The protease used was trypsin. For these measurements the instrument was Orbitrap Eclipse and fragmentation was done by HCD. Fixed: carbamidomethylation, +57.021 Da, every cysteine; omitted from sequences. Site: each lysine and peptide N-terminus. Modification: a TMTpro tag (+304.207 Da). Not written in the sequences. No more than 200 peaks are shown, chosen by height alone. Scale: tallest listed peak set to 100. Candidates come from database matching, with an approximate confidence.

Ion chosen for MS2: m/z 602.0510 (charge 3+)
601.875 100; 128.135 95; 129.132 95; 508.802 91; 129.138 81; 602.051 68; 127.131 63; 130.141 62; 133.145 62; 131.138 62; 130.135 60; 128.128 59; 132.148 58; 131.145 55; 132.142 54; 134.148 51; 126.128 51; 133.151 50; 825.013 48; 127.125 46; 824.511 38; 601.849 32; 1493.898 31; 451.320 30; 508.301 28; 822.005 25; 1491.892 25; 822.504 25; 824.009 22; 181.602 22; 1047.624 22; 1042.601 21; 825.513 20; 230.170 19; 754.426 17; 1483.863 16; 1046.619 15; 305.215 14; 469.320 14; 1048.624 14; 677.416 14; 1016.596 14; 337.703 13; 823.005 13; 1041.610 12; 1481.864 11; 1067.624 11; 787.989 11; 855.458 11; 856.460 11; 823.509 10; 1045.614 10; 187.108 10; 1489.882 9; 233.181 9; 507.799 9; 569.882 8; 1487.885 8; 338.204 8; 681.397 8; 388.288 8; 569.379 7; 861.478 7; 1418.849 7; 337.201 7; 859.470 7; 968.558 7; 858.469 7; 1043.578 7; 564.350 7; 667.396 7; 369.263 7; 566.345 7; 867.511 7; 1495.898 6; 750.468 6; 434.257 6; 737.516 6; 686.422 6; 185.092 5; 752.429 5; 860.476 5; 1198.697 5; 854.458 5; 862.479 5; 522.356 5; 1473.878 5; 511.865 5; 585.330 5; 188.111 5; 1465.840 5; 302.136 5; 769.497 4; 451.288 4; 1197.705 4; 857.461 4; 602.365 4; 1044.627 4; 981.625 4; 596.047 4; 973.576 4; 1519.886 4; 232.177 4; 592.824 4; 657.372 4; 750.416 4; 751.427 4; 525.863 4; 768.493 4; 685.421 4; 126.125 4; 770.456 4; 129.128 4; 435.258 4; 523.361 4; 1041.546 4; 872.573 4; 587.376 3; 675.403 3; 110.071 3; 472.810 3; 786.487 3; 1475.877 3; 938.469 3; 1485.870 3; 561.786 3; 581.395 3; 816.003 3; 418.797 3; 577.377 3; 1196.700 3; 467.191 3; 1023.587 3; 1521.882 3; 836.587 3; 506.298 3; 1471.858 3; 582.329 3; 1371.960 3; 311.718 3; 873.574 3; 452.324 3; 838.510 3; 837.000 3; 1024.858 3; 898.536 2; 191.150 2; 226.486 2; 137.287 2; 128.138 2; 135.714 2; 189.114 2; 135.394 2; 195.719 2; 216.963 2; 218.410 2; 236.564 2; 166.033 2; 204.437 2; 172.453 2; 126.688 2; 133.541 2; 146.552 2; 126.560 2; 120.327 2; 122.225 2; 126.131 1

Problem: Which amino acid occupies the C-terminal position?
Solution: Lysine (K)

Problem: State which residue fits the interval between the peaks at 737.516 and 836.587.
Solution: The step is 99.071; valine (V) has residue mass 99.068 and matches it.

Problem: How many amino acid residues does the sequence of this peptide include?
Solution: It has 8 residues.

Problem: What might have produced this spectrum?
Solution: KVTLSTDK [0.99]

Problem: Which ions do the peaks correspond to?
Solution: {"128.135": "tag reporter", "129.132": "tag reporter", "129.138": "tag reporter", "602.051": "prec+++", "127.131": "tag reporter", "130.141": "tag reporter", "133.145": "tag reporter", "131.138": "tag reporter", "130.135": "tag reporter", "128.128": "tag reporter", "132.148": "tag reporter", "131.145": "tag reporter", "132.142": "tag reporter", "134.148": "tag reporter", "126.128": "tag reporter", "133.151": "tag reporter", "127.125": "tag reporter", "451.320": "y1+", "754.426": "y4+", "305.215": "cleaved tag", "469.320": "b3++", "677.416": "b7++", "1067.624": "y7+", "569.882": "b5++ M+1", "569.379": "b5++", "968.558": "y6+", "667.396": "y3+", "369.263": "b1++", "566.345": "y2+", "867.511": "y5+", "434.257": "y5++", "737.516": "b1+", "596.047": "prec-H2O+++", "525.863": "b4++", "126.125": "tag reporter", "129.128": "tag reporter", "418.797": "b2++", "836.587": "b2+", "452.324": "y1+ M+1", "128.138": "tag reporter", "126.131": "tag reporter"}

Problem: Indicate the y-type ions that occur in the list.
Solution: y1, y2, y3, y4, y5, y6 and y7.

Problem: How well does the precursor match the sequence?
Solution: That is an error of +1.3 ppm, since the calculated m/z is 602.0502.

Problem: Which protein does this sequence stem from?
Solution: Isoleucine--tRNA ligase, cytoplasmic (Iars1, Q8BU30), residues 878 to 885.